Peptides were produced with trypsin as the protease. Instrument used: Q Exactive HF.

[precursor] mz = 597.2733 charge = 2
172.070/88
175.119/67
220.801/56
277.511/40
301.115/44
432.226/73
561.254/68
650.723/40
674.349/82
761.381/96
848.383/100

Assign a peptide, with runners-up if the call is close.
1) GNSSSSLEQER (99%)

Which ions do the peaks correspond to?
761.38 = y(6), 172.07 = b(2), 674.35 = y(5), 432.23 = y(3), 561.25 = y(4), 175.12 = y(1)

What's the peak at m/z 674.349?
At m/z 674.349 the ion is y(5), which denotes the last 5 residues (LEQER), charge 1+.